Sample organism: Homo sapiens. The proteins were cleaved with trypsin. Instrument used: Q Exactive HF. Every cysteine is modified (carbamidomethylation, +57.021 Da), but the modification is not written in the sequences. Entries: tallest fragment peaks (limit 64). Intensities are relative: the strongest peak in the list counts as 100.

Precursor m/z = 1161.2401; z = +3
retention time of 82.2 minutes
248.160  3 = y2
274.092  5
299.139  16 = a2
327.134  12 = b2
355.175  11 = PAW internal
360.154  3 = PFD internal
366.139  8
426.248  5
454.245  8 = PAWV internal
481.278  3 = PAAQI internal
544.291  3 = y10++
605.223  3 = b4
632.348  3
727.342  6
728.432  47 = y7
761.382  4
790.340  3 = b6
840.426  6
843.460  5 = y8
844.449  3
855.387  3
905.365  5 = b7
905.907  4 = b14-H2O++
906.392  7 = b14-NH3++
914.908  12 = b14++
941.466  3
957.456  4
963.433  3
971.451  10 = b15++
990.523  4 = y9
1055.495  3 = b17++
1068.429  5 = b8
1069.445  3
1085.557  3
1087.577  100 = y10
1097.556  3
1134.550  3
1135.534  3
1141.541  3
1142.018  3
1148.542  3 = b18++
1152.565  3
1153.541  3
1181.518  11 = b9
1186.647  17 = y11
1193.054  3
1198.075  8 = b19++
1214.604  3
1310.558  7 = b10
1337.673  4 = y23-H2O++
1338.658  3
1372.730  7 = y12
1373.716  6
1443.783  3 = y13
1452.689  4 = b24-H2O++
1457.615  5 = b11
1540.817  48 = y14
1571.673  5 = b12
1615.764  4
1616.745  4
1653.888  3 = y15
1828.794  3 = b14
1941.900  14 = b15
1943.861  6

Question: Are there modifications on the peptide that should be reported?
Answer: None to report.

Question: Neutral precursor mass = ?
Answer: 3480.698 Da; that is (m/z − 1.00728) times 3.

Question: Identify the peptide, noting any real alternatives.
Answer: YYYDGKDYIEFNKEIPAWVPFDPAAQITK (99%)